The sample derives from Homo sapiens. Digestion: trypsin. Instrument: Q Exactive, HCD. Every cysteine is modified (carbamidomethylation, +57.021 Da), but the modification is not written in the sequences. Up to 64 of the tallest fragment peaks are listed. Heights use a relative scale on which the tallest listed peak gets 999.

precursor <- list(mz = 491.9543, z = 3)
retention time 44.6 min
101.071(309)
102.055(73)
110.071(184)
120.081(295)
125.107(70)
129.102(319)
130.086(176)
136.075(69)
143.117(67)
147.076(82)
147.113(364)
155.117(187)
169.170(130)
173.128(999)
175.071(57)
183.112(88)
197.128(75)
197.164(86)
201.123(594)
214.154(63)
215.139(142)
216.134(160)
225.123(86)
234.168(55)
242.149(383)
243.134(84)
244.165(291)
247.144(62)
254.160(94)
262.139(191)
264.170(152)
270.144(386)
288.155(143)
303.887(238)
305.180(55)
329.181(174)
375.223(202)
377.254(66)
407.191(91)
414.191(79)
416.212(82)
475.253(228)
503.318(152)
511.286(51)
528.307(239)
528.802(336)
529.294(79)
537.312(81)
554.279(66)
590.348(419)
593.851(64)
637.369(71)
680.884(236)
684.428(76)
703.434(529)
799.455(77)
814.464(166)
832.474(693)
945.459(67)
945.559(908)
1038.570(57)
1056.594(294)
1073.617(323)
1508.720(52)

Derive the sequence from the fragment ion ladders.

The 3+ precursor ion, m/z 491.9543, has neutral mass 1472.841 Da.

Stepping through the y ions from the C-terminus, beginning from water plus a proton (19.018):
y1 147.113: +128.095 = K
y2 262.139: +115.026 = D
y3 375.223: +113.084 = L/I
y4 503.318: +128.095 = K
y5 590.348: +87.030 = S
y6 703.434: +113.086 = L/I
y7 832.474: +129.040 = E
y8 945.559: +113.085 = L/I
y9 1073.617: +128.058 = Q
Delta (MH+ - last y): 400.23 = an unassigned stretch

b ladder as read from the N-terminus, with a proton (1.007) as the base:
b2 201.123: +200.116 = a gap, perhaps L/I + S, or T + V
b3 288.155: +87.032 = S
b5 529.294: +241.139 = a gap, perhaps L/I + Q

From b 288.155, y 1073.617 and the neutral mass: 113.08 = L/I

Result: {200.116}SLQLELSKLDK, incomplete where a mass is shown. Read L as L or I.

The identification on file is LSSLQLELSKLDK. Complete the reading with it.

The gap of 200.116 is LS, calculated 200.116.
Whole peptide: calculated 1472.845 Da, measured 1472.841.

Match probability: 0.99
Fragment assignments: 101.071 imm Q, 102.055 imm E, 129.102 y1-H2O, 130.086 y1-NH3, 147.076 internal SS-CO, 147.113 y1, 173.128 a2, 175.071 internal SS, 183.112 b2-H2O, 201.123 b2, 214.154 internal LQ-CO, 215.139 internal LE-CO, 216.134 internal SK, 225.123 internal LE-H2O, 242.149 internal LQ, 243.134 internal LE, 262.139 y2, 270.144 b3-H2O, 288.155 b3, 329.181 internal SLQ, 375.223 y3, 416.212 internal SSLQ, 503.318 y4, 511.286 b5-H2O, 528.307 y9-H2O 2+, 528.802 y9-NH3 2+, 529.294 b5, 537.312 y9 2+, 590.348 y5, 593.851 y10 2+, 637.369 y11 2+, 680.884 y12 2+, 703.434 y6, 814.464 y7-H2O, 832.474 y7, 945.559 y8, 1056.594 y9-NH3, 1073.617 y9